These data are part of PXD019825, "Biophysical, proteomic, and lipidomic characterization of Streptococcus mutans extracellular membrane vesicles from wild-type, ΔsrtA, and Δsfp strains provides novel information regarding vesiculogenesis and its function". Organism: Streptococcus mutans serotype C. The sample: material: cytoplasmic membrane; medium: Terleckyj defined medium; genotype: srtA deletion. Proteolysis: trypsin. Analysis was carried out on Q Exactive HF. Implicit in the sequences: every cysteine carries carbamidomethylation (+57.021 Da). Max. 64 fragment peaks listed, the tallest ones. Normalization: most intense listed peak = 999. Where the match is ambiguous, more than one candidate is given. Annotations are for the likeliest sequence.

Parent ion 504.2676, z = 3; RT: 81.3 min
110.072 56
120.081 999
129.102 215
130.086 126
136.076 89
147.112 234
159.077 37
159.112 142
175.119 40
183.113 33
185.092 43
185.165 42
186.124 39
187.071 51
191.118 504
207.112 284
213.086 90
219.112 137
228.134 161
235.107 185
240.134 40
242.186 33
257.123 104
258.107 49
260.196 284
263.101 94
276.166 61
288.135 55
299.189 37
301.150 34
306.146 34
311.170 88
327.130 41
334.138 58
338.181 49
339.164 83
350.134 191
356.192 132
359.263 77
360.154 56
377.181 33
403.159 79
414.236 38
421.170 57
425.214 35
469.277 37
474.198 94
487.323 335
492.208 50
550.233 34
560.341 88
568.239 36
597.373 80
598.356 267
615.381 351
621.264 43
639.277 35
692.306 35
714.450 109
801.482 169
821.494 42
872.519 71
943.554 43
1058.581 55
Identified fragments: y1 +K at 147.11, y2 +I at 260.20, y3 +V at 359.26, y5 +GA at 487.32, y6 +Q at 615.38, y7 +V at 714.45, y8 +S at 801.48, y9 +A at 872.52, y10 +A at 943.55, y11 +D at 1058.58, b2 +AF at 219.11, b3 +S at 306.15, b5 +FD at 568.24, b6 +A at 639.28, y1-18 at 129.10, y1-17 at 130.09, y2-18 at 242.19, y6-17 at 598.36, b3-18 at 288.14, b5-18 at 550.23, b6-18 at 621.26, b7-18 at 692.31, a2 at 191.12, int AS at 159.08, int DA at 187.07, int FS-28 at 207.11, int VQ at 228.13, int FS at 235.11, int QGA at 257.12, int DAA at 258.11, int FD at 263.10, int FDA at 334.14, int SFD at 350.13, int VQGA at 356.19, int SFDA at 421.17, immonium F at 120.08
Rank 1: AFSFDAASVQGAVIK - very high, 99%
PTMs: none
Elemental formula: C69H107N17O21
Error: -1.2 ppm
Share of listed intensity explained: 78%
Cleavages seen: 12 of 14
Species: Streptococcus mutans
Observed mass: 1509.781 Da